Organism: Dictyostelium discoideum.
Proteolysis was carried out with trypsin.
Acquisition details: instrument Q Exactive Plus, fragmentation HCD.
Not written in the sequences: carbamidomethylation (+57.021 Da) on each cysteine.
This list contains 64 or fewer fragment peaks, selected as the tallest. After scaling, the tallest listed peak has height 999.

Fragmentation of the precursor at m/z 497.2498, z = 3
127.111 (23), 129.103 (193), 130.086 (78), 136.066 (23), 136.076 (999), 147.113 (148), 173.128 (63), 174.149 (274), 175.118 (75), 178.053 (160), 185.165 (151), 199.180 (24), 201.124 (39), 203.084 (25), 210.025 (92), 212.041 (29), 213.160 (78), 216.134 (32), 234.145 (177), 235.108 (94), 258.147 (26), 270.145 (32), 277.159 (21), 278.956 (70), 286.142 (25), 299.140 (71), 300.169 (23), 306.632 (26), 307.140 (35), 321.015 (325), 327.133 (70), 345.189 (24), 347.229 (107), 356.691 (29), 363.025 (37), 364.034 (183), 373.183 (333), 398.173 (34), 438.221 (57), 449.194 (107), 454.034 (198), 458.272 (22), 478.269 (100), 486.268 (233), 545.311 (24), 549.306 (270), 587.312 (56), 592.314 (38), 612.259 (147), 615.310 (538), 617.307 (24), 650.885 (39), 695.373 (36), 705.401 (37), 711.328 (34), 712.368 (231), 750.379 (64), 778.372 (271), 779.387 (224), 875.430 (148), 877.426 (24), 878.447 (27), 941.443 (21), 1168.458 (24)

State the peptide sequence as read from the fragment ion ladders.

A precursor at m/z 497.2498 with charge 3+ means a neutral mass of 1488.728 Da.

In the y series, reading runs from the C-terminus and begins at water plus a proton (19.018):
y1 147.113: +128.095 = K
y2 234.145: +87.032 = S
y3 347.229: +113.084 = L/I
y4 478.269: +131.040 = M
y5 549.306: +71.037 = A
y6 712.368: +163.062 = Y
y7 875.430: +163.062 = Y
Interval from the last y ion to the full peptide (MH+): 614.30 = a gap of unknown composition

b ladder (N-terminus first), start = proton (1.007):
b(n) 373.183: +372.176 = possibly W + W
b(n) 486.268: +113.085 = L/I
b(n) 615.310: +129.042 = E
b(n) 778.372: +163.062 = Y
b(n) 941.443: +163.071 = Y

These steps get as far as [372.176]LEYYAMLSK, leaving the gaps open. Leu and Ile weigh the same, so both are written L.

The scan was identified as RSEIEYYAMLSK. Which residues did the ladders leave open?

RSE weighs 372.176, for the gap of 372.176.
The peptide's calculated mass is 1488.728 Da.

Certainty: 0.99
What each peak is: 147.113 is y1, 234.145 is y2, 347.229 is y3, 478.269 is y4, 549.306 is y5, 712.368 is y6, 356.691 is y6²⁺, 875.430 is y7, 438.221 is y7²⁺, 373.183 is b3, 486.268 is b4, 615.310 is b5, 778.372 is b6, 941.443 is b7, 129.103 is y1-H2O, 130.086 is y1-NH3, 216.134 is y2-H2O, 345.189 is a3, 458.272 is a4, 587.312 is a5, 750.379 is a6, 173.128 is internal LS-CO, 201.124 is internal LS, 203.084 is internal AM, 235.108 is internal YA, 299.140 is internal YY-CO, 327.133 is internal YY, 398.173 is internal YYA, 136.076 is immonium Y